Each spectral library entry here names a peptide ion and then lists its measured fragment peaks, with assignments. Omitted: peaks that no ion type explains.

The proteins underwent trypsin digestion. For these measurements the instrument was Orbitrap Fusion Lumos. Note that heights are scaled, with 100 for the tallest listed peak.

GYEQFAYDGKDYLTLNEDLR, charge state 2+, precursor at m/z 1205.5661
-----
288.202 ... 100 <y2>
1436.737 ... 71 <y12>
1136.590 ... 62 <y9>
1251.621 ... 45 <y10>
1551.766 ... 43 <y13>
860.447 ... 39 <y7>
193.097 ... 35 <a2>
221.092 ... 32 <b2>
973.528 ... 27 <y8>
258.107 ... 24 <EQ internal>
136.075 ... 22 <Y immonium>
759.396 ... 22 <y6>
350.134 ... 22 <b3>
1714.834 ... 19 <y14>
646.317 ... 17 <y5>
175.119 ... 17 <y1>
240.097 ... 16 <EQ-H2O internal>
387.165 ... 15 <EQF-H2O internal>
1785.864 ... 14 <y15>
478.194 ... 13 <b4>
625.260 ... 11 <b5>
696.297 ... 10 <b6>
276.135 ... 9 <QF internal>
421.174 ... 9 <YEQ internal>
403.228 ... 8 <y3>
248.138 ... 7 <QF-CO internal>
347.170 ... 7 <QFA internal>
101.071 ... 6 <Q immonium>
1932.929 ... 6 <y16>
120.080 ... 6 <F immonium>
293.112 ... 6 <YE internal>
532.273 ... 6 <y4>
405.177 ... 5 <EQF internal>
597.264 ... 5 <a5>
607.247 ... 5 <b5-H2O>
629.282 ... 5 <y5-NH3>
219.112 ... 5 <FA internal>
608.235 ... 4 <b5-NH3>
893.433 ... 4 <y15++>
186.123 ... 4 <GK internal>
1534.740 ... 3 <y13-NH3>
568.238 ... 3 <YEQF internal>
-----
ID confidence: 99%

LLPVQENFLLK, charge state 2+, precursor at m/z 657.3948
-----
1087.612 ... 100 <y9>
891.491 ... 62 <y7>
169.133 ... 45 <PV-CO internal>
199.180 ... 29 <a2>
990.559 ... 29 <y8>
197.128 ... 19 <PV internal>
874.468 ... 19 <y7-NH3>
763.432 ... 17 <y6>
147.113 ... 11 <y1>
715.340 ... 10 <PVQENF internal>
325.186 ... 9 <PVQ internal>
227.175 ... 9 <b2>
634.389 ... 8 <y5>
260.197 ... 8 <y2>
120.081 ... 5 <F immonium>
454.228 ... 5 <PVQE internal>
130.086 ... 5 <y1-NH3>
873.483 ... 5 <y7-H2O>
941.510 ... 5 <b8>
129.102 ... 4 <y1-H2O>
568.269 ... 4 <PVQEN internal>
520.350 ... 4 <y4>
600.854 ... 3 <y10++>
519.221 ... 3 <QENF internal>
373.281 ... 3 <y3>
391.161 ... 3 <ENF internal>
437.245 ... 3 <y7-H2O++>
535.798 ... 2 <y9-NH3++>
101.071 ... 2 <Q immonium>
504.243 ... 2 <ENFL internal>
446.253 ... 2 <y7++>
375.201 ... 2 <NFL internal>
372.151 ... 2 <QEN internal>
1070.585 ... 2 <y9-NH3>
228.133 ... 2 <VQ internal>
924.472 ... 1 <b8-NH3>
324.227 ... 1 <b3>
258.108 ... 1 <QE internal>
913.513 ... 1 <a8>
-----
ID confidence: 99%